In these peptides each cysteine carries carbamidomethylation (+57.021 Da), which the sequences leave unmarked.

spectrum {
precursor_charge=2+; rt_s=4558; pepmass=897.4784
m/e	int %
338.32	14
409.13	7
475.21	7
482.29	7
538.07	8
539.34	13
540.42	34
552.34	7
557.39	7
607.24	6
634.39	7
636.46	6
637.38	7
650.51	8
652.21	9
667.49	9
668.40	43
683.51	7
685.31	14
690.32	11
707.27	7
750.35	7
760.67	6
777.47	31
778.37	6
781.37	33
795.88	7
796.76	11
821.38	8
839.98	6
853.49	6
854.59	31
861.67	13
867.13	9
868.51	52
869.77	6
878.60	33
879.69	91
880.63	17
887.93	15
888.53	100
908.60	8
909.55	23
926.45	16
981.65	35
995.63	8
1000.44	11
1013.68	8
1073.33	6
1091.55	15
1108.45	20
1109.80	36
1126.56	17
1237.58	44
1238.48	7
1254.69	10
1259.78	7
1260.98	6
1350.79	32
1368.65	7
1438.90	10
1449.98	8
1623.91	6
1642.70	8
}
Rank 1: QTDVLQQLSIQMANAK(+6.02) - 99%
Calculated monoisotopic mass: 1792.9449 Da | Mass error: -1.5 ppm | Explained intensity: 60% | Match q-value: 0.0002 | Protein: Cytoplasmic dynein 1 heavy chain 1 (Dync1h1, Q9JHU4) | Residues: 1848-1863 | Taxon: Mus musculus | Neutral mass: 1792.942 Da
Identified fragments:
m/z 888.53: parent-18^2
m/z 868.51: y(8)
m/z 1237.58: y(11)
m/z 668.40: y(6)
m/z 1109.80: y(10)
m/z 981.65: y(9)
m/z 540.42: y(5)
m/z 781.37: y(7)
m/z 1350.79: y(12)
m/z 909.55: b(8)-17
m/z 1108.45: b(10)-18
m/z 1126.56: b(10)
m/z 926.45: b(8)
m/z 1091.55: y(10)-18
m/z 338.32: y(3)
m/z 685.31: b(6)
m/z 539.34: b(5)-18
m/z 1438.90: b(13)-18
m/z 1254.69: b(11)
m/z 667.49: b(6)-18
m/z 1013.68: b(9)
m/z 908.60: b(8)-18
m/z 650.51: y(6)-18
m/z 1449.98: y(13)
m/z 995.63: b(9)-18
m/z 1238.48: y(11) iso1
m/z 557.39: b(5)
m/z 409.13: y(4)
m/z 482.29: y(9)-18^2
m/z 1368.65: b(12)-17
m/z 1623.91: b(15)-18

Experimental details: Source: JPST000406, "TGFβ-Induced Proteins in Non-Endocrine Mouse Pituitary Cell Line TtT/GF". Sample source (organism): Mus musculus. The sample was digested using trypsin. The mass spectrometer was LTQ Orbitrap. Expect fragment mass errors of up to 0.5 m/z.